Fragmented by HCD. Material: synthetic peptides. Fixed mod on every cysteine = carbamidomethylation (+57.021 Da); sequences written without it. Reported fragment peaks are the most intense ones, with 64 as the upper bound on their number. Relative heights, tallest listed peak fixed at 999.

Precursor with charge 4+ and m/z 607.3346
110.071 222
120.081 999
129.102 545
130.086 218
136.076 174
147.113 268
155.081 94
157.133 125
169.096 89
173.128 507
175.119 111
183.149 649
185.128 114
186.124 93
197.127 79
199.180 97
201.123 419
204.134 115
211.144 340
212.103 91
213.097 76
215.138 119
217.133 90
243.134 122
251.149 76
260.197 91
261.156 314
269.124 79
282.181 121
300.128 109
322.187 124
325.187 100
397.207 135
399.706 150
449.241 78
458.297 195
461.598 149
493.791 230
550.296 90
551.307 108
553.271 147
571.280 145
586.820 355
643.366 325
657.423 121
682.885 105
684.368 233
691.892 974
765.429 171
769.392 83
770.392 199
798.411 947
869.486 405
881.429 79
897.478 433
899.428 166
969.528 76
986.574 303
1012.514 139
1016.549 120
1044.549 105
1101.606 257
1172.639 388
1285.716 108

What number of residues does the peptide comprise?
A total of 23 residues.

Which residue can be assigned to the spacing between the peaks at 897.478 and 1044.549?
They sit 147.071 apart, and that matches phenylalanine (F) (residue mass 147.068).

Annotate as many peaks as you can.
147.113 = y1; 204.134 = y2; 261.156 = y3; 986.574 = y10; 493.791 = y10++; 1101.606 = y11; 551.307 = y11++; 1172.639 = y12; 586.820 = y12++; 1285.716 = y13; 643.366 = y13++; 691.892 = y14++; 461.598 = y14+++; 765.429 = y15++; 571.280 = b5; 684.368 = b6; 798.411 = b7; 399.706 = b7++; 897.478 = b8; 449.241 = b8++; 1044.549 = b9; 129.102 = y1-H2O; 130.086 = y1-NH3; 186.124 = y2-H2O; 682.885 = y14-H2O++; 269.124 = b2-NH3; 553.271 = b5-H2O; 869.486 = a8; 1016.549 = a9; 157.133 = internal LA-CO; 173.128 = internal SL-CO; 183.149 = internal PL-CO; 185.128 = internal LA; 201.123 = internal SL; 211.144 = internal PL; 282.181 = internal PLA; 397.207 = internal PLAD; 120.081 = imm F

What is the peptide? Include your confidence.
ERPTSLNVFPLADGTVRAQIGGK (firm)

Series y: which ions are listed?
y1, y2, y3, y10, y11, y12, y13, y14 and y15.

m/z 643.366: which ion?
m/z 643.366 is y13++: the last 13 residues (LADGTVRAQIGGK), charge 2+.